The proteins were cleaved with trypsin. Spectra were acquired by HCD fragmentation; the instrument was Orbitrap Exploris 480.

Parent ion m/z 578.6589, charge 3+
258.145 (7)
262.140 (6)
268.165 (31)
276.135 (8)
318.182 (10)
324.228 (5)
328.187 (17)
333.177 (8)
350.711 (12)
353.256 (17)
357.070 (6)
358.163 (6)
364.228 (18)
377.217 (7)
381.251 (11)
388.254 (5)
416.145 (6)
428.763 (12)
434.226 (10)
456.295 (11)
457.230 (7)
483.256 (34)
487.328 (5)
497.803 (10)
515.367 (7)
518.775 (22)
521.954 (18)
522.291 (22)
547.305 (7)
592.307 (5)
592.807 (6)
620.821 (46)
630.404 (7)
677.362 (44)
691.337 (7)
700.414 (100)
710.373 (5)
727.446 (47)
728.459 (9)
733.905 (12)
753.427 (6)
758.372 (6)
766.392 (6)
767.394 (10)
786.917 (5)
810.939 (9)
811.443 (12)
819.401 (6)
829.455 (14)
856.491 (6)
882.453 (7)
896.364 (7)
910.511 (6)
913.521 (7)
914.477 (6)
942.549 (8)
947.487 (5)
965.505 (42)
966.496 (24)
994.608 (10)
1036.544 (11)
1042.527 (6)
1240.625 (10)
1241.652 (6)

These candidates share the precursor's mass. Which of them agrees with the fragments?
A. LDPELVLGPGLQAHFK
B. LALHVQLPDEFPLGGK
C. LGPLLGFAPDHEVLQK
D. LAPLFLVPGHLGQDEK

C
Series b and y, matched ions: 2 for A, 1 for B, 16 for C and 1 for D.

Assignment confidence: 0.99
Peaks accounted for: y11^2 620.821 | y12^2 677.362 | y8 965.505 | y8^2 483.256 | b3 268.165 | y14^3 M+1 522.291 | y9^2 518.775 | y14^3 521.954 | a4 353.256 | y13^2 733.905 | y15^2 M+1 811.443 | b4 381.251 | y9 1036.544 | int(LGF) 318.182 | y11 1240.625 | y15^2 810.939 | int(GFA) 276.135 | y2-NH3 258.145 | y6^2 377.217 | int(PDHEVL) 691.337 | y6 753.427 | y10^2 M+1 592.807 | y10^2 592.307 | y8-H2O 947.487 | int(PLL) 324.228 | y3 388.254 | y4 487.328
Further peaks fit a co-eluting peptide: VDLEPFPALR (2+, m/z 578.82): b3 328.187 | y4 456.295 | b4 457.230 | y6 700.414 | y7 829.455